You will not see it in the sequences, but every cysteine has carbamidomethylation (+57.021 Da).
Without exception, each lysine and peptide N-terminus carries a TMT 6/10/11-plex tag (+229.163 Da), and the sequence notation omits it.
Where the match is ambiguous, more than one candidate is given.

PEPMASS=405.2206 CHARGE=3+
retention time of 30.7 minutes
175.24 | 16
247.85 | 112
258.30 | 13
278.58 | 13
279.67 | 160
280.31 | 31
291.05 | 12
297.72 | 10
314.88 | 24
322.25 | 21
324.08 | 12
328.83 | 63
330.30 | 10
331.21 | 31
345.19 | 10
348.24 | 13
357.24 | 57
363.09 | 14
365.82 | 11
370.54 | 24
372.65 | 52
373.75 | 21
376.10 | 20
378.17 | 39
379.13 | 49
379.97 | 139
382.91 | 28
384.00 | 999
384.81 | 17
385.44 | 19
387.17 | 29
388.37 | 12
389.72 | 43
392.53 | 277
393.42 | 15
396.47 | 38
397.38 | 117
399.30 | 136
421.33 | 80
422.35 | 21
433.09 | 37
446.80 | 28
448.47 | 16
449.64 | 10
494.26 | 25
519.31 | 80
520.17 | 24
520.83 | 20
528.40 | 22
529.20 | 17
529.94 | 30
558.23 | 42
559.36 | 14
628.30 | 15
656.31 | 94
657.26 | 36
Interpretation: AFAHHVM[Oxidation]R
P(correct): 98%
Theoretical neutral mass: 1212.6389 Da | Bond coverage: 5 of 7 | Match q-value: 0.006 | Source protein: EGF domain-specific O-linked N-acetylglucosamine transferase (PAPYR_4197, A0ABQ8UQH9) | Location: 414-421 | Organism: Paratrimastix pyriformis | Order taken from the database: A1-F2, M7-R8
Fragment assignments: [(384.00, "y6++"), (279.67, "y4++"), (399.30, "precursor-H2O+++"), (397.38, "b5++"), (656.31, "b4+"), (519.31, "b3+"), (421.33, "y3+"), (328.83, "b4++"), (558.23, "y4+"), (657.26, "b4+ M+1"), (446.80, "b6++"), (422.35, "y3+ M+1"), (322.25, "y2+"), (559.36, "y4+ M+1")]

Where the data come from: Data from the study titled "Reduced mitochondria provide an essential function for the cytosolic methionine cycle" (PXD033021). Sampled organism(s): Paratrimastix pyriformis. Recorded for this sample: material: cells; tmt channels: differential centrifugation subcellular fractions (LOPIT). Peptides were produced with trypsin as the protease. For these measurements the instrument was Orbitrap Fusion and fragmentation was done by CID. Low-resolution MS/MS; allow 0.5 m/z on fragment masses.